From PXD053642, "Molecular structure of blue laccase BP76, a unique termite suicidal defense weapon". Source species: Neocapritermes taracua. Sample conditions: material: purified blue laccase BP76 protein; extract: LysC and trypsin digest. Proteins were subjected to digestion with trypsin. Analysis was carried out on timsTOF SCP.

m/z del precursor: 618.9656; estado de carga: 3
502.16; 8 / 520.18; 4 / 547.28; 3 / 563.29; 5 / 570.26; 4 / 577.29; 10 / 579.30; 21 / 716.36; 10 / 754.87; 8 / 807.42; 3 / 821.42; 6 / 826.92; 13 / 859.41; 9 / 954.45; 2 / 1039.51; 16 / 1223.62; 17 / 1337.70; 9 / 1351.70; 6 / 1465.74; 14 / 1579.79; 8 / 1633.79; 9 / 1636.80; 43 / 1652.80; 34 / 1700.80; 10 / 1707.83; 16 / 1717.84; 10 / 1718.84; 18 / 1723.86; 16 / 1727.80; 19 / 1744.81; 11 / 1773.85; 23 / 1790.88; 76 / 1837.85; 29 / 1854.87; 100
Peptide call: M(+15.99)AGNELAIHWHGVFQ(+0.98)K
Reliability: high
Modified residues: oxidation on M1 and deamidation on Q15; Molecular formula: C84H123N23O23S; Theoretical neutral mass: 1853.8883 Da; Error: -7.2 ppm; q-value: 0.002; Protein: Laccase BP76 (A0A0S3AND7); Residues: 130-145
Annotation: 502.16 b5-NH3 | 570.26 b10++ | 579.30 y5 | 716.36 y6 | 1039.51 y8 | 1223.62 y10 | 1465.74 y12 | 1579.79 y13 | 1636.80 y14 | 1707.83 y15 | 1854.87 prec